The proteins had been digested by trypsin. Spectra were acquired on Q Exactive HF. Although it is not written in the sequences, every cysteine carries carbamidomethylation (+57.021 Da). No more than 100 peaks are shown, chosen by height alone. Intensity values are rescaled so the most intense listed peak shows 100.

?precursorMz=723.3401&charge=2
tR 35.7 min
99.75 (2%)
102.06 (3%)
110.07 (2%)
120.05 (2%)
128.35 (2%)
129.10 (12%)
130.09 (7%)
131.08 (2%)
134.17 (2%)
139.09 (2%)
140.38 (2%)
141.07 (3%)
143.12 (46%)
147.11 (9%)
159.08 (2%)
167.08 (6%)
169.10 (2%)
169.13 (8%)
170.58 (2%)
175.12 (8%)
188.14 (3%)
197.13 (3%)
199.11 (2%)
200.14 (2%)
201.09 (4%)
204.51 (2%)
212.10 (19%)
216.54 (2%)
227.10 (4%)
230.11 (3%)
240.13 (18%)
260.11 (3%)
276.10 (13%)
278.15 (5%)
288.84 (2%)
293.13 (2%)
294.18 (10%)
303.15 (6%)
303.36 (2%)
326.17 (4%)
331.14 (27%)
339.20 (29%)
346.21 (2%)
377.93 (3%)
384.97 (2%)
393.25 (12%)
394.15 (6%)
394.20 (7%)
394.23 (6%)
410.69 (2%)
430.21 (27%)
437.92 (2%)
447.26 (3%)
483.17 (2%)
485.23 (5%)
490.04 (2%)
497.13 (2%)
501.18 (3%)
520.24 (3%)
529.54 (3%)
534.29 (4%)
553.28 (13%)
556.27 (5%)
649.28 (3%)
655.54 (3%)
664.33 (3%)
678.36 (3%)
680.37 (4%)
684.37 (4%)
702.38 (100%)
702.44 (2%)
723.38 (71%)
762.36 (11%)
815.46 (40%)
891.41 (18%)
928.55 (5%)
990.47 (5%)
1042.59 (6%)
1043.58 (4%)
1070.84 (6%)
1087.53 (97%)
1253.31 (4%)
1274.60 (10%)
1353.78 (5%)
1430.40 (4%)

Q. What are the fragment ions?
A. y1 at 175.12 | y4 at 520.24 | y5 at 649.28 | y6 at 762.36 | y7 at 891.41 | y8 at 990.47 | y9 at 1087.53 | b2 at 159.08 | b3 at 230.11 | b2-H2O at 141.07 | b3-H2O at 212.10 | a2 at 131.08 | int EPV at 326.17 | imm E at 102.06

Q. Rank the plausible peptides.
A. ASAEPVELESEER
ID confidence: 0.99
Further peaks fit a co-eluting peptide: GAM(+15.99)QNIIPASTGAAK (2+, m/z 723.37): y1 at 147.11 | b3 at 276.10 | y4 at 346.21 | y5 at 447.26 | y6 at 534.29 | y8 at 702.38 | y9 at 815.46 | y10 at 928.55 | y11 at 1042.59